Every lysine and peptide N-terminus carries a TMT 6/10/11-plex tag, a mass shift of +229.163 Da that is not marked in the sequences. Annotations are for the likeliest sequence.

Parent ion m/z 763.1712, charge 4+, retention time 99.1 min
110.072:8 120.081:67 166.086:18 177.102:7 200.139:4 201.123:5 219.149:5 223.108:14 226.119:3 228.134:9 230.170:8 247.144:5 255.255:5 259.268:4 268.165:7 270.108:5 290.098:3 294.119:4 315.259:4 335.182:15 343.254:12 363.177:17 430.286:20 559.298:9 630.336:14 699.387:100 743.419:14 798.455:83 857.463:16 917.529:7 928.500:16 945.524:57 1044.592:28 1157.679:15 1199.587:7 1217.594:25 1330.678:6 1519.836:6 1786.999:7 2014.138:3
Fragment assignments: {"166.086": "y1 +F", "223.108": "y2 +G", "343.254": "b1 +L", "430.286": "b2 +S", "699.387": "b5 +PGD", "798.455": "b6 +V", "945.524": "b7 +F", "1044.592": "b8 +V", "1157.679": "b9 +I", "1519.836": "b13", "1786.999": "b16 +PVA", "2014.138": "b18 +IN", "315.259": "a1", "917.529": "a7", "200.139": "int. IN-CO", "219.149": "int. VF-CO", "226.119": "int. PAG", "228.134": "int. IN", "247.144": "int. VF", "268.165": "int. PVA", "270.108": "int. PGD", "290.098": "int. SSD", "363.177": "int. PAGH", "559.298": "int. PAGHPV", "110.072": "H immonium", "120.081": "F immonium", "230.170": "intact tag"}
Possible peptides:
- LSPGDVFVIPAGHPVAINASSDLNLIGF: strong, 90%
PTMs: only the fixed ones; Chemical formula: C138[13C]4H222N33[15N]O40; Calculated mass: 3048.6487 Da; Intensity explained: 79%; Cleavages seen: 12 of 27; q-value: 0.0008; Observed mass: 3048.656 Da; Specificity: one end was not made by the enzyme; Residues the ladder does not order: P3-D5, P10-H13, P14-A16, I17-N18, A19-I26

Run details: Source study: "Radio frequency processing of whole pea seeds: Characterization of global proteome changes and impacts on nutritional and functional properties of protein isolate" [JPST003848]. The sample originates from Lathyrus oleraceus subsp. oleraceus. Recorded for this sample: material: seed protein isolate. Protein cleavage by trypsin. These spectra were measured on Q Exactive.